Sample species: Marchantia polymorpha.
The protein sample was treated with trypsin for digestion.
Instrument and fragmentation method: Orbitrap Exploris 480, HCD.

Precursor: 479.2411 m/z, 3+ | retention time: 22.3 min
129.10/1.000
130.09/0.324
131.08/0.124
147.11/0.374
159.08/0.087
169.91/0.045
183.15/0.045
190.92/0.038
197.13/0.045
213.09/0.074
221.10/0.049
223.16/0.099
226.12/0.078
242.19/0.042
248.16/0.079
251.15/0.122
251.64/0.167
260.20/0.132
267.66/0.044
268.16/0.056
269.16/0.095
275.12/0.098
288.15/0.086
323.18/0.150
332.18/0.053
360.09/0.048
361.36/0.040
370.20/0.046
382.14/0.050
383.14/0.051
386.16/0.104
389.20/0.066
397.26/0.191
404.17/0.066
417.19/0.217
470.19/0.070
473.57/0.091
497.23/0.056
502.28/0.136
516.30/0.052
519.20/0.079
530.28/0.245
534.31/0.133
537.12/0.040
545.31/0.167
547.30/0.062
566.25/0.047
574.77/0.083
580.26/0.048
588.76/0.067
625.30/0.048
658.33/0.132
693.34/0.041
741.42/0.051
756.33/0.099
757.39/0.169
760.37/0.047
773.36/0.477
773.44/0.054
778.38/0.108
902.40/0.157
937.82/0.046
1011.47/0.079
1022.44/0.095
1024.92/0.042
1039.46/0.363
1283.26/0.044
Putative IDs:
1. MRELQDEHHLK	high
Modified residues: none
Share of listed intensity explained: 72%
Measured neutral mass: 1434.701 Da
Residues whose order the peaks leave open: M1-R2
Annotated peaks: y1 at 147.11 | y2 at 260.20 | y3 at 397.26 | y4 at 534.31 | y4^2 at 267.66 | y5^2 at 332.18 | y6 at 778.38 | b2 at 288.15 | b3 at 417.19 | b4 at 530.28 | b5 at 658.33 | b6 at 773.36 | b7 at 902.40 | b8 at 1039.46 | b9^2 at 588.76 | y1-18 at 129.10 | y1-17 at 130.09 | y2-18 at 242.19 | y4-18 at 516.30 | y5-18^2 at 323.18 | y6-18 at 760.37 | b6-17 at 756.33 | b8-17 at 1022.44 | b9-17^2 at 580.26 | a3 at 389.20 | a4 at 502.28 | a8 at 1011.47 | p-17^3 at 473.57 | int HL-28 at 223.16 | int HL at 251.15 | int HH at 275.12 | int DEH at 382.14 | int EHH-18 at 386.16 | int EHH at 404.17 | int DEHH at 519.20